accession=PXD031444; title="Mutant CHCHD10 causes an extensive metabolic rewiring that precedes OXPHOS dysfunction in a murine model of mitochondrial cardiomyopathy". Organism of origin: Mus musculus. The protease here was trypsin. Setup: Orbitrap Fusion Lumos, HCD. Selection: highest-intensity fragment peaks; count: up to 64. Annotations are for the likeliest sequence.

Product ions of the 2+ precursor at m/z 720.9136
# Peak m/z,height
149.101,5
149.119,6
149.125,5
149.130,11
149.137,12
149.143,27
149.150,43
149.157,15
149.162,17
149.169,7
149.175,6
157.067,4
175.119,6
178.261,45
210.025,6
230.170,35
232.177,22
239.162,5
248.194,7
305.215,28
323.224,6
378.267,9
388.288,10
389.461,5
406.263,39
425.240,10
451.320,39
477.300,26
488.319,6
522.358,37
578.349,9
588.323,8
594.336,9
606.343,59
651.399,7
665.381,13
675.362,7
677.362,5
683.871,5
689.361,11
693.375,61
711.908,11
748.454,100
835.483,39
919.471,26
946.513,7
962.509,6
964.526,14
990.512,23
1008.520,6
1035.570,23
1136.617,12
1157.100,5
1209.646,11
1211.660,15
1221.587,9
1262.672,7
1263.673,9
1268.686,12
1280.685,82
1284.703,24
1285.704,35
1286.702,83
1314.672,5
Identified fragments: 451.320 y1, 522.358 y2, 651.399 y3, 748.454 y4, 835.483 y5, 964.526 y6, 1035.570 y7, 406.263 b1, 477.300 b2, 606.343 b3, 693.375 b4, 919.471 b6, 990.512 b7, 946.513 y6-H2O, 675.362 b4-H2O, 378.267 a1, 578.349 a3, 665.381 a4, 962.509 a7, 711.908 p-H2O++, 305.215 intact tag
Top candidate: [TMTpro]-TAESPEAK[TMTpro]
Reliability: 99%
Close rivals: none
Mods: a TMTpro tag on the N-terminus and a TMTpro tag on K8
Chemical formula: C50[13C]14H107N11[15N]4O21
Theoretical neutral mass: 1439.8117 Da
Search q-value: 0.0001
Protein: Titin (Ttn, A2ASS6)
Position in protein: 34620-34627
Residues the ladder does not order: none